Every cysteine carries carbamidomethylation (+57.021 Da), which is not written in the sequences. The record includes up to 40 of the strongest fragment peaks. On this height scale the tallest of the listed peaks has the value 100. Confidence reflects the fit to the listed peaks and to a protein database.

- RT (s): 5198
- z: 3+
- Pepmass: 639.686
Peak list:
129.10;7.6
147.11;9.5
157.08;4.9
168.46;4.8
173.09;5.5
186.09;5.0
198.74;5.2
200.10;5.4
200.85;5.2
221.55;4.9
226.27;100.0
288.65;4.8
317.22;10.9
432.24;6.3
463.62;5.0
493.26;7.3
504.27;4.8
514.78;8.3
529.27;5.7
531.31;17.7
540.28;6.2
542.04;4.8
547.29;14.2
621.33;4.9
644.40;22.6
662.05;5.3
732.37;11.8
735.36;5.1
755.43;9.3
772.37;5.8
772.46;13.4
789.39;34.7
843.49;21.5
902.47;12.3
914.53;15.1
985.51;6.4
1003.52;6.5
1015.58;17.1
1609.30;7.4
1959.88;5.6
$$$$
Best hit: KGDFVGQGLTAAQLVDGLK
Estimated confidence: 99%
Mods: none | Calculated monoisotopic mass: 1916.0367 Da | Matched intensity: 58% | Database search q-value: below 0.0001 | From protein: phosphoribosylglycinamide formyltransferase 1 (CHLRE_12g550700v5, A0A2K3D664) | Observed mass: 1916.036 Da | Residues the ladder does not order: K1-V5, G6-Q7, G17-L18
Labelled peaks: 129.10 (y1-H2O), 147.11 (y1), 173.09 (internal TA), 186.09 (internal GQ), 200.10 (internal AQ), 317.22 (y3), 432.24 (y4), 493.26 (b10-H2O^2), 529.27 (b5-H2O), 531.31 (y5), 547.29 (b5), 644.40 (y6), 732.37 (b7), 755.43 (y7-NH3), 772.46 (y7), 789.39 (b8), 843.49 (y8), 902.47 (b9), 914.53 (y9), 985.51 (b10-H2O), 1003.52 (b10), 1015.58 (y10)

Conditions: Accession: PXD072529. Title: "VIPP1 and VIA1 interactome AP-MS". The study covers Synechocystis sp. PCC 6803 and Chlamydomonas reinhardtii. Sample details: extract: co-immunoprecipitation eluate, in-gel trypsin digest. The digesting enzyme was trypsin. For these spectra the fragmentation method was HCD.